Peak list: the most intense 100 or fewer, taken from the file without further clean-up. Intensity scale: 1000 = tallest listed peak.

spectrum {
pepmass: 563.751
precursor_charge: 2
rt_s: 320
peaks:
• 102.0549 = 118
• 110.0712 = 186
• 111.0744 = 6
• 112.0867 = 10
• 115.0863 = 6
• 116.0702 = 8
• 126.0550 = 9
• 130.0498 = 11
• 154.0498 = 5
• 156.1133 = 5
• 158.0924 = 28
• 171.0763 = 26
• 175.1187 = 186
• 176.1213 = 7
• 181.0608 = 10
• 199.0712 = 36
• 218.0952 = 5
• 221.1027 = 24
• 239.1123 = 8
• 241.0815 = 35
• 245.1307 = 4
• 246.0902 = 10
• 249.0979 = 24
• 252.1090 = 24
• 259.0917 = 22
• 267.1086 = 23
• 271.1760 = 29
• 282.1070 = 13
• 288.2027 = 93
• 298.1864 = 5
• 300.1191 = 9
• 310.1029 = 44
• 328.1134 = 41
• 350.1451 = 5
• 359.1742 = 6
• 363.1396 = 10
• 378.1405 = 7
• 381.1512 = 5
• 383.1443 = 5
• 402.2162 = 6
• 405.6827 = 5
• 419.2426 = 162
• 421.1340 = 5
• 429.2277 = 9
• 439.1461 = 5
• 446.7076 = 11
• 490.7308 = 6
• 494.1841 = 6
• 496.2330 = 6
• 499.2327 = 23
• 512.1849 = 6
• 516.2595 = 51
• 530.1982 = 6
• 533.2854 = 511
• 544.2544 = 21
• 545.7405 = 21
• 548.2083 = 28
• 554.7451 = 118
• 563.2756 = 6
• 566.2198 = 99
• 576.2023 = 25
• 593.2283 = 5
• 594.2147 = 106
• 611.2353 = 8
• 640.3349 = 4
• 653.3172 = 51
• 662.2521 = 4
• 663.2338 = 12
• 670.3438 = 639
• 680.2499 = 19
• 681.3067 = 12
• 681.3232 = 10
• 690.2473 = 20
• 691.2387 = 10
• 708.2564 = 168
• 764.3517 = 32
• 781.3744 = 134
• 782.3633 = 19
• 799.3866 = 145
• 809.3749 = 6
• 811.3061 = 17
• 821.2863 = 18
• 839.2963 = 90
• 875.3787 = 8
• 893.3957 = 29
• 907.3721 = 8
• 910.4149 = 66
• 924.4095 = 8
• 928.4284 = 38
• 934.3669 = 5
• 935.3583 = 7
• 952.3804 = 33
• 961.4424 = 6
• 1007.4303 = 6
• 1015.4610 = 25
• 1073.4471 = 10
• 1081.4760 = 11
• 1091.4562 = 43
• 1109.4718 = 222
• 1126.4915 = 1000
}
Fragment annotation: 1126.4915 [precursor], 670.3438 [y5], 533.2854 [y4], 175.1187 [y1], 110.0712 [H immonium], 708.2564 [b6], 419.2426 [y3], 799.3866 [y6], 781.3744 [y6-H2O], 554.7451 [precursor-H2O++], 102.0549 [E immonium], 594.2147 [b5], 566.2198 [a5], 288.2027 [y2], 839.2963 [b7], 910.4149 [y7-H2O], 516.2595 [y4-NH3], 653.3172 [y5-NH3], 310.1029 [b3-H2O], 328.1134 [b3], 928.4284 [y7], 199.0712 [b2], 241.0815 [int. EE-H2O], 952.3804 [b8], 271.1760 [y2-NH3], 158.0924 [y1-NH3], 171.0763 [a2], 1015.4610 [y8], 576.2023 [b5-H2O], 252.1090 [int. HN], 249.0979 [int. EH-H2O], 499.2327 [y8-H2O++], 267.1086 [int. EH], 259.0917 [int. EE], 690.2473 [b6-H2O], 782.3633 [y6-NH3], 821.2863 [b7-H2O], 811.3061 [a7], 181.0608 [b2-H2O], 363.1396 [int. EHN-H2O], 112.0867 [R-NH3 immonium], 246.0902 [int. NM], 300.1191 [a3], 239.1123 [int. EH-CO], 935.3583 [b8-NH3], 176.1213 [y1 iso1], 111.0744 [H immonium iso1], 359.1742 [int. NML], 402.2162 [y3-NH3], 496.2330 [int. HNML], 381.1512 [int. EHN], 934.3669 [b8-H2O], 439.1461 [b4-H2O], 218.0952 [int. NM-CO], 245.1307 [int. ML]
Proposed peptides:
#1 [-17.0265]-QSEEHNMLR (confidence 99%)
Modified residues: cyclisation to pyroglutamate on the N-terminus | Elemental formula: C45H71N15O17S | Calculated monoisotopic mass: 1125.4873 Da | Share of listed intensity explained: 87% | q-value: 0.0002 | Residues whose order the peaks leave open: none

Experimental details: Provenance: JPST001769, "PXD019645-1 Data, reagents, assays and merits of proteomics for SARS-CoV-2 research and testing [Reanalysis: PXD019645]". Proteolysis was carried out with trypsin. What were the spectra measured on? Orbitrap Fusion Lumos.